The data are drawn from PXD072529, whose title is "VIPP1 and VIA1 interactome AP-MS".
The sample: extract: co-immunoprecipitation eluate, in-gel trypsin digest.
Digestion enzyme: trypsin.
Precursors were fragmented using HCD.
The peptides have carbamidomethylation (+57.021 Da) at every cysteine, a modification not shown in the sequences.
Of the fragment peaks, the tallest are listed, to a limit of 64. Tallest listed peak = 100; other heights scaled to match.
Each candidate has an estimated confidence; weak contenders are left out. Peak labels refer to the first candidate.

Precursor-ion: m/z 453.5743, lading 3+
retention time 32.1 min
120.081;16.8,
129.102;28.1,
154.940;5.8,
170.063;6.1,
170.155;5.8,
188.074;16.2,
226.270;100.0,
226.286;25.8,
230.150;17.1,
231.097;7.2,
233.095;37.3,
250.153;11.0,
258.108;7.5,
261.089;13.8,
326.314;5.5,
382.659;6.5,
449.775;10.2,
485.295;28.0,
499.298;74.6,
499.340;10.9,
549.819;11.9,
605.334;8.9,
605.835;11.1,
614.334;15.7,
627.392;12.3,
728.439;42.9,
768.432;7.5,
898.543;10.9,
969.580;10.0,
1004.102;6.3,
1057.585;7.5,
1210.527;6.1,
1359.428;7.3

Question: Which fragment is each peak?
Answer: y4 (499.298), y4(2+) (250.153), y5 +K (627.392), y6 +T (728.439), y8 +GL (898.543), y8(2+) (449.775), y9 +A (969.580), y9(2+) (485.295), y10(2+) +E (549.819), y11(2+) +E (614.334), b2 +ME (261.089), y11-H2O(2+) (605.334), a2 (233.095), int(TK) (230.150), int(EAG) (258.108), y11-H2O(2+) M+1 (605.835)

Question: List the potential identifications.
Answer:
- MEEAGLTKPVQR (prob. 99%)